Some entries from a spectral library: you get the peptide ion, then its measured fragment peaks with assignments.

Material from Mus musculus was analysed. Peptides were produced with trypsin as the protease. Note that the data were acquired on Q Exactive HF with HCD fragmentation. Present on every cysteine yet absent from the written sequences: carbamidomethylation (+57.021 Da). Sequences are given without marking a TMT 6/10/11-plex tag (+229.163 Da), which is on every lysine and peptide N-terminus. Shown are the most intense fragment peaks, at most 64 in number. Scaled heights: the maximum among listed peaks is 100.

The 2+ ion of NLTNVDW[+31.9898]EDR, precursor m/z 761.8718
(120.081,7)|(136.076,29)|(143.082,5)|(146.060,8)|(158.056,6)|(158.092,28) y1-NH3|(173.150,8)|(174.055,27)|(175.119,100) y1|(175.156,6)
(186.153,6)|(188.160,13)|(202.050,11)|(213.804,9)|(213.811,11)|(216.098,7) internal TN|(227.142,18)|(230.170,92) cleaved tag|(230.177,14)|(232.141,5)
(241.140,11)|(245.125,7)|(247.197,6)|(248.181,25)|(262.119,6)|(273.119,11) y2-NH3|(273.212,8)|(290.146,31) y2|(301.207,7)|(301.425,8)
(316.217,15) a1|(334.103,7) internal DW[+31.9898]|(340.674,5)|(343.261,12)|(344.213,65) b1|(376.275,7)|(397.686,6)|(419.188,8) y3|(426.196,7)|(429.266,8)
(429.302,12) a2|(429.685,5)|(436.216,5)|(442.329,6)|(453.277,16)|(454.708,6)|(457.297,20) b2|(481.272,31)|(558.345,14) b3|(567.255,7)
(575.372,6)|(620.231,44) y4-NH3|(637.257,35) y4|(668.303,6)|(672.388,32) b4|(680.345,7)|(743.461,6) a5|(771.455,5) b5|(836.399,12)|(886.482,14) b6
(1066.443,7) y8|(1365.626,9)|(1367.618,5)|(1368.615,7)
Certainty: 90%

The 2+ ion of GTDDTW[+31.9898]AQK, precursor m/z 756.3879
(136.076,3)|(153.111,5)|(154.107,7)|(156.115,3)|(156.120,6)|(157.118,7)|(173.150,5)|(174.055,4)|(175.156,3)|(176.160,8)
(176.166,3)|(186.153,5)|(188.160,11)|(188.166,3)|(213.087,4)|(214.248,7)|(228.155,4)|(230.170,100) cleaved tag|(230.177,17)|(248.181,11)
(259.197,4) a1|(287.191,11) b1|(315.186,20)|(317.202,4)|(329.146,5)|(360.244,5) a2|(376.275,24) y1|(388.239,5) b2|(400.275,18)|(428.270,7)
(431.282,3)|(463.312,3)|(487.308,4) y2-NH3|(503.266,26) b3|(504.335,9) y2|(520.330,6)|(546.309,4)|(568.366,3)|(575.372,9) y3|(618.294,36) b4
(633.417,4)|(640.351,11)|(686.377,6)|(719.340,4) b5|(724.417,13)|(736.368,13)|(762.459,8)|(776.415,12) y4-NH3|(815.419,4)|(877.485,3)
(894.489,9) y5|(909.415,6) a6|(937.410,11) b6|(960.524,4)|(980.454,5) a7|(1008.449,6) b7|(1009.517,3) y6|(1025.476,3)|(1136.505,4) b8|(1289.703,15)
(1336.636,3)|(1353.653,7)|(1354.649,9)|(1356.656,6)
Certainty: 90%

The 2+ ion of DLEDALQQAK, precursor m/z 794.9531
(133.043,5)|(134.993,12)|(136.076,18)|(138.055,5)|(156.113,4)|(158.093,13)|(175.119,45)|(178.054,10)|(183.113,4)|(186.154,3)
(188.160,5)|(207.113,3)|(210.026,3)|(230.170,74) cleaved tag|(230.177,6)|(235.108,4)|(235.119,3)|(246.127,64)|(248.181,50)|(248.187,3)
(249.160,14)|(251.150,5)|(254.150,3)|(271.177,28)|(273.212,5)|(274.122,58)|(277.155,4)|(288.203,9)|(301.423,26)|(301.433,8)
(344.600,3)|(345.159,100)|(345.197,24) b1|(348.192,5)|(376.275,20) y1|(404.212,3)|(430.286,3) a2|(434.240,12)|(445.061,3)|(447.313,12) y2
(458.282,3) b2|(480.228,8)|(505.277,4)|(508.223,15)|(522.305,3)|(525.096,3)|(575.373,5) y3|(587.325,9) b3|(658.909,4)|(667.915,3)
(682.406,3)|(702.352,37) b4|(703.430,4) y4|(724.917,12)|(773.389,17) b5|(778.392,3)|(816.515,3) y5|(858.480,5) a6|(872.423,3)|(886.473,9) b6
(887.547,3) y6|(894.422,3)|(934.511,3)|(1014.531,4) b7
Certainty: 99%

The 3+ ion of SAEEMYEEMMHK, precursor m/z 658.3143
(120.081,8)|(136.076,97) Imm-Y|(146.060,4)|(156.077,7)|(159.092,4)|(173.150,4)|(174.055,8)|(175.119,5)|(185.092,3)|(186.153,3)
(188.160,4)|(230.170,75) cleaved tag|(230.177,6)|(237.168,4)|(241.082,6) internal EE-H2O|(248.181,9)|(257.171,23) y2++|(259.093,10) internal EE|(265.118,3) internal YE-CO|(269.106,5) internal MH
(274.187,4)|(293.113,12) internal YE|(301.420,3)|(301.431,5)|(317.202,10) b1|(331.254,3)|(359.216,5)|(360.244,4) a2|(375.272,3)|(376.275,92) y1
(386.209,4)|(386.260,11)|(388.239,12) b2|(400.206,4)|(473.328,32)|(489.288,6) a3|(495.324,4) y2-H2O|(513.335,59) y2|(513.770,5)|(517.282,33) b3
(560.360,5)|(568.803,3)|(582.299,4)|(607.879,3)|(615.305,3)|(618.330,19) a4|(623.818,8)|(644.375,19) y3|(646.325,100) b4|(662.347,7)
(749.371,13) a5|(771.410,5)|(775.417,10) y4|(777.365,78) b5|(799.405,10)|(912.433,6) a6|(912.488,5)|(940.429,19) b6|(1026.534,5)|(1033.499,4) y6
(1041.477,5) a7|(1069.471,20) b7|(1170.516,3) a8|(1198.513,17) b8
Certainty: 99%